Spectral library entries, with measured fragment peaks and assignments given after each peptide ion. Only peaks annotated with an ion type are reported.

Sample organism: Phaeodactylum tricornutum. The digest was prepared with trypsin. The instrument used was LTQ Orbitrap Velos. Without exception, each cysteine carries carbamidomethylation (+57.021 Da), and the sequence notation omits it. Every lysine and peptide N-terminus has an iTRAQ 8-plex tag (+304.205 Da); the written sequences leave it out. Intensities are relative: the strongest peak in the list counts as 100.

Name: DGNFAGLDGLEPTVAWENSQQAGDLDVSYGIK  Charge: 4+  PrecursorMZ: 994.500
136.076 10 imm Y
143.117 5 internal GL-CO
159.092 5 imm W
171.113 7 internal GL
181.098 8 internal PT-H2O
199.108 7 internal PT
280.165 8 internal PTV-H2O
286.139 10 internal GLD
298.176 6 internal PTV
369.213 14 internal PTVA
401.165 5 internal GDLD
415.182 5 internal DGLE
451.314 53 y1
564.399 10 y2
591.293 9 b3
621.420 71 y3
684.331 8 internal PTVAWE
738.370 14 b4
784.484 31 y4
809.406 28 b5
866.426 31 b6
871.516 65 y5
970.581 20 y6
979.509 21 b7
1085.606 21 y7
1094.539 21 b8
1107.544 8 y17^2
1143.071 5 y18^2
1151.558 46 b9
1198.702 8 y8
1264.640 26 b10
1283.132 8 y21-NH3^2
1291.644 30 y21^2
1313.712 6 y9
1370.749 18 y10
1393.682 100 b11
1441.788 13 y11
1761.873 6 b15
Confidence in the match: 99%